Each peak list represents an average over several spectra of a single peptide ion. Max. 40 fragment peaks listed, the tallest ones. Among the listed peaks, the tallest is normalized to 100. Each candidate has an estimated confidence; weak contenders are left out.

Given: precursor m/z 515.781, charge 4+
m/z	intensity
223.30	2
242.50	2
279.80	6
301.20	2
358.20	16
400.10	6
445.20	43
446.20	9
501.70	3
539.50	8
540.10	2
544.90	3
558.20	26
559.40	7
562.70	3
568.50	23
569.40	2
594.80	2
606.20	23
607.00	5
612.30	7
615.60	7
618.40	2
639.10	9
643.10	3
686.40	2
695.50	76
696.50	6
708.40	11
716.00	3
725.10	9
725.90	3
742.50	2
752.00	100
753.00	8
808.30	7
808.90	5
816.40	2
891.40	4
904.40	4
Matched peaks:
| m/z | ion |
|---|---|
| 301.20 | y3 +PGK |
| 358.20 | y4 +G |
| 445.20 | y5 +S |
| 558.20 | y6 +I |
| 725.10 | y13²⁺ |
| 400.10 | b3 +RQD |
| 612.30 | b5 +LV |
| 904.40 | b7 +YE |
| 639.10 | b10²⁺ +KED |
| 695.50 | b11²⁺ +L |
| 752.00 | b12²⁺ +L |
| 808.30 | b13²⁺ +I |
| 568.50 | b14³⁺ +S |
| 446.20 | y5 isotope |
Peptide call: RQDLVYEKEDLLISGPGK
Posterior probability: 99%
Also possible: none
Mods: none | Elemental formula: C91H150N24O30 | Intensity explained: 72% | Source protein: NADH-quinone oxidoreductase subunit I (nuoI, P0AFD6)

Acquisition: The sample derives from Escherichia coli. Fragment ions were generated by CID. Fragment masses are of low resolution, good to about 0.5 m/z.